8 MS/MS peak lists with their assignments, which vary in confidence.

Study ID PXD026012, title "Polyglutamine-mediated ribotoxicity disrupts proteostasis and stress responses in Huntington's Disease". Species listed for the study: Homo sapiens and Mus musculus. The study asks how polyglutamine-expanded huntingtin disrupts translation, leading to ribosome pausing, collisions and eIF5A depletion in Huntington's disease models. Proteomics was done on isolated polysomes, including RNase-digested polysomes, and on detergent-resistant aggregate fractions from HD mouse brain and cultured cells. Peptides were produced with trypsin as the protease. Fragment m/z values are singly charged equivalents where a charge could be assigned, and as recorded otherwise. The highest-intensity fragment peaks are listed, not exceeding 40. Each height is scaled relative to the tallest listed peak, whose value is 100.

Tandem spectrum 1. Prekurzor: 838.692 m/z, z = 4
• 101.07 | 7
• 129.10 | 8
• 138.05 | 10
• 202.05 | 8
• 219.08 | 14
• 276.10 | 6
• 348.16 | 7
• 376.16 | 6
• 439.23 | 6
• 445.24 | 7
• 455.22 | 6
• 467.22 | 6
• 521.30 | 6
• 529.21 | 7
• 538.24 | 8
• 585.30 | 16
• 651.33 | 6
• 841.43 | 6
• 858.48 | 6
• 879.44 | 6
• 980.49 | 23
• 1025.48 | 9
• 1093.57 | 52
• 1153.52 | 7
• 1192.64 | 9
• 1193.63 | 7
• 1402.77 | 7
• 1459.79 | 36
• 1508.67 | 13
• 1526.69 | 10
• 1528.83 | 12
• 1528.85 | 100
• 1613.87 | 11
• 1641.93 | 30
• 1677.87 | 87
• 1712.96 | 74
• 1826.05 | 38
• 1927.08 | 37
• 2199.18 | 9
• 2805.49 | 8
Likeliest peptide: GGGGFGGGPGPGGLQSGQTIALPAQGLIEFRDALAK
Probability: 0.90
Fragment assignments:
101.07,imm(Q)
129.10,y1-18
348.16,a5
376.16,b5
529.21,b8-18
1025.48,b14
1153.52,b15
1508.67,b19-18
1526.69,b19
1528.85,y14
1641.93,y15
1712.96,y16
1826.05,y17
1927.08,y18
2199.18,y21
2805.49,y28

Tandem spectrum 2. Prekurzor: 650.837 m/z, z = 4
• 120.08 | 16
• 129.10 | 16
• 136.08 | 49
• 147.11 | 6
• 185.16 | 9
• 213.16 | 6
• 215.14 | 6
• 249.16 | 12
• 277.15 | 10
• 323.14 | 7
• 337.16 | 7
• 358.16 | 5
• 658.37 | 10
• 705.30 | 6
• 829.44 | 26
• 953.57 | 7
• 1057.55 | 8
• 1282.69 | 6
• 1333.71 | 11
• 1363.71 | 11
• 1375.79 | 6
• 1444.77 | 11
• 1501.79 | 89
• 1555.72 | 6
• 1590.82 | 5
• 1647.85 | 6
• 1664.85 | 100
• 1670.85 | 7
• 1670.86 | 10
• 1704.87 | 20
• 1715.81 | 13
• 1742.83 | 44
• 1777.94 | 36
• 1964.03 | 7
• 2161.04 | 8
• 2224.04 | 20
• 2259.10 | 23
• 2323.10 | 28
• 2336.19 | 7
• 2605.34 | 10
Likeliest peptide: EGSYSISVLYGEEEVPRSPFKVK
Probability: 0.90
Fragment assignments:
120.08,imm(F)
129.10,y1-18
136.08,imm(Y)
147.11,y1
185.16,internal VL-28
213.16,internal VL
249.16,internal LY-28
277.15,internal LY
358.16,internal EEV
658.37,y11(2+)
1444.77,y12
1501.79,y13
1664.85,y14
1777.94,y15
1964.03,y17

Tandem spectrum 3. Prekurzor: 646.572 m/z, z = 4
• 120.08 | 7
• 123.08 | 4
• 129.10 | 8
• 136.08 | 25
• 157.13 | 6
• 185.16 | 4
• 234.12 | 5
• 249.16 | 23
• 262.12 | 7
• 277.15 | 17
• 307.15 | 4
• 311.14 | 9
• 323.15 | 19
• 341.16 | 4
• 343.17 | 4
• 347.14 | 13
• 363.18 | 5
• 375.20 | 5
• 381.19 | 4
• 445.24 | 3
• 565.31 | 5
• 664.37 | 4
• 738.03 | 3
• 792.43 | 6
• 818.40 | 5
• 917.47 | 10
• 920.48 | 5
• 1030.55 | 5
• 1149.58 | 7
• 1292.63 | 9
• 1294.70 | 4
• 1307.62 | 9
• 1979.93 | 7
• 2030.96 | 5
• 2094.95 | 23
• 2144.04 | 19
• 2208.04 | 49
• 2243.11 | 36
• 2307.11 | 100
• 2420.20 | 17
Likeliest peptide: YLVLDEADRMLDM[Oxidation]GFEPQIRR
Probability: 0.85
Could also be: YLVLDEADRM[Oxidation]LDMGFEPQIRR (confidence 0.05)
Fragment assignments (first sequence):
120.08,imm(F)
136.08,imm(Y)
249.16,a2
277.15,b2
343.17,internal ADR
1149.58,y9
1979.93,y16
2030.96,y17-64
2094.95,y17
2144.04,y18-64
2208.04,y18
2243.11,y19-64
2307.11,y19
2420.20,y20

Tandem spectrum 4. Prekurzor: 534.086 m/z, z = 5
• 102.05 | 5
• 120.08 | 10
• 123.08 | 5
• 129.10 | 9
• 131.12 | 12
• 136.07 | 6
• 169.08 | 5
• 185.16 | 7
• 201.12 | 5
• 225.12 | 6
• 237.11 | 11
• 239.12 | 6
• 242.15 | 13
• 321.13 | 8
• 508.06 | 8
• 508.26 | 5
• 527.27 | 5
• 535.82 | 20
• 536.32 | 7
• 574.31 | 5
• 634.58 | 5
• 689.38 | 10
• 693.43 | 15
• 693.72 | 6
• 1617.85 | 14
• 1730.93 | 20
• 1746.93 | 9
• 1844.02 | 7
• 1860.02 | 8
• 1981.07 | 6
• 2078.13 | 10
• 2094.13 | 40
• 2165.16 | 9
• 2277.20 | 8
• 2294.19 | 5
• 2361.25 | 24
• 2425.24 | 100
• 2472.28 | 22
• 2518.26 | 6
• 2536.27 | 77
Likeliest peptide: LQM[Oxidation]EAPHIIVGTPGRVFDMLNRR
Probability: 0.85
Fragment assignments:
102.05,imm(E)
120.08,imm(F)
225.12,b2-17
242.15,b2
689.38,y5
1617.85,y14
1730.93,y15
1844.02,y16
1981.07,y17
2078.13,y18
2361.25,y21-64
2425.24,y21
2536.27,y22-17

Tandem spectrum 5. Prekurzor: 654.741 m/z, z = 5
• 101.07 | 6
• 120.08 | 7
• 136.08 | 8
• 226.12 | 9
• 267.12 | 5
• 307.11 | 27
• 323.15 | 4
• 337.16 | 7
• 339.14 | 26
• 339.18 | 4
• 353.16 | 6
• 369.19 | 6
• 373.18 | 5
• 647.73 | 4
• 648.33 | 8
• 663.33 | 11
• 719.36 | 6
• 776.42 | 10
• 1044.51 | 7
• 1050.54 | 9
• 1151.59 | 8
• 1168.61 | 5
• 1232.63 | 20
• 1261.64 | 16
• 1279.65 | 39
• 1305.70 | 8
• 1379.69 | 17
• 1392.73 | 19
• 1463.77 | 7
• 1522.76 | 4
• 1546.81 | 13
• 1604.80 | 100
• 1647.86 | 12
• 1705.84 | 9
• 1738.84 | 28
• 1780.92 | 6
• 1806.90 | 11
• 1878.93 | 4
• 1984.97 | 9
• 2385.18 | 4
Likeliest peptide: GTLKGHNGWVTQIATTPQFPDMILSASRDK
Probability: 0.90
Fragment assignments:
101.07,imm(Q)
120.08,imm(F)
226.12,internal PQ
373.18,internal PQF
663.33,y6
776.42,y7
1050.54,b10
1151.59,b11
1232.63,y11
1261.64,b12-18
1279.65,b12
1379.69,y12
1392.73,b13
1463.77,b14
1546.81,b15-18
1604.80,y14
1647.86,b16-18
1705.84,y15
1806.90,y16

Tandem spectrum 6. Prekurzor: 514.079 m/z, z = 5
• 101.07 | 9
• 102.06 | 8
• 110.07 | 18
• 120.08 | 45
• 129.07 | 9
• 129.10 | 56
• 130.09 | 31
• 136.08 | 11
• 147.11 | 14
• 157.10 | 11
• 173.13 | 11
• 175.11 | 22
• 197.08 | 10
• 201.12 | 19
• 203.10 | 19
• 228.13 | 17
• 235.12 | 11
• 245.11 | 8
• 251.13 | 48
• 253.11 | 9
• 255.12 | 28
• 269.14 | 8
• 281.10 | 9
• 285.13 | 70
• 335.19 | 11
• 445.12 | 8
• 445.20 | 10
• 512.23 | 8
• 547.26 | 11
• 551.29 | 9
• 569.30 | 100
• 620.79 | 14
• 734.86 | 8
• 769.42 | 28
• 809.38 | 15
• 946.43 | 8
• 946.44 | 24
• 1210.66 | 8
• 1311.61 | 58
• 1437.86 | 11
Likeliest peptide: LHNM[Oxidation]IVDLDNVVKKVQAAQSEAK
Probability: 0.60
Fragment assignments:
101.07,imm(Q)
102.06,imm(E)
110.07,imm(H)
129.10,y1-18
130.09,y1-17
147.11,y1
201.12,y2-17
512.23,b4
1210.66,b22(2+)

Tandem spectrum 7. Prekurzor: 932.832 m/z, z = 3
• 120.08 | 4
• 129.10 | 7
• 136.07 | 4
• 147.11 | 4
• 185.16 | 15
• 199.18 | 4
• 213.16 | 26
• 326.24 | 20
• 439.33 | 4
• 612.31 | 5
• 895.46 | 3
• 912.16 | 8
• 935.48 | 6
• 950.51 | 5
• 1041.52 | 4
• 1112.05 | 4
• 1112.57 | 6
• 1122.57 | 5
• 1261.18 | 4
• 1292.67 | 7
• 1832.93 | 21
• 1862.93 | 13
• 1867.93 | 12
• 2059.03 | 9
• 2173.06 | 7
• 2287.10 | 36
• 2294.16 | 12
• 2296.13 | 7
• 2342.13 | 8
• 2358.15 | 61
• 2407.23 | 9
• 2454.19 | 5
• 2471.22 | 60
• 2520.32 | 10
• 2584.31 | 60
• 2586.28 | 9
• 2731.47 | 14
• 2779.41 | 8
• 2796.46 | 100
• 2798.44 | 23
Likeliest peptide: LVILANNC[Carbamidomethyl]PALRKSEIEYYAM[Oxidation]LAK
Probability: 0.90
Fragment assignments:
129.10,y1-18
136.07,imm(Y)
147.11,y1
185.16,a2
213.16,b2
326.24,b3
439.33,b4
1292.67,y22(2+)
2059.03,y17
2173.06,y18
2287.10,y19
2294.16,y20-64
2358.15,y20
2407.23,y21-64
2454.19,y21-17
2471.22,y21
2520.32,y22-64
2584.31,y22
2796.46,prec

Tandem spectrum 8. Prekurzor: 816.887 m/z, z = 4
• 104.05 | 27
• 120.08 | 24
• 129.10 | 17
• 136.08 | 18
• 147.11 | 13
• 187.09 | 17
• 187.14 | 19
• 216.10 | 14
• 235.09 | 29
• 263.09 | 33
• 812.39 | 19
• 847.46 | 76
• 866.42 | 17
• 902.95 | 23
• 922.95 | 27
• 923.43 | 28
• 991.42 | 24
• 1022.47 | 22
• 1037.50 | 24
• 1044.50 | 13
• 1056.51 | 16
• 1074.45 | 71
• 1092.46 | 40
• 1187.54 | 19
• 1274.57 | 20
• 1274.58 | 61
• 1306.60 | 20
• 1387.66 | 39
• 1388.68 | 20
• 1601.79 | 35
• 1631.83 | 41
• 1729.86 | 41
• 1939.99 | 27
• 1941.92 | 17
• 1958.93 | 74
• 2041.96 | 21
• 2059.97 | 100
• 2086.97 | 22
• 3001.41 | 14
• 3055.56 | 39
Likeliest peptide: MMVDKDGDVTITNDGATILSMMDVDHQIAK
Probability: 0.90
Fragment assignments:
104.05,imm(M)
129.10,y1-18
147.11,y1
216.10,internal TN
235.09,a2
263.09,b2
812.39,prec-18(4+)
922.95,y17(2+)
991.42,b9
1056.51,y9
1074.45,b10-18
1092.46,b10
1187.54,y10
1274.58,y11
1306.60,b12
1387.66,y12
1601.79,y14
1729.86,y16
1941.92,y18-17
1958.93,y18
2041.96,y19-18
2059.97,y19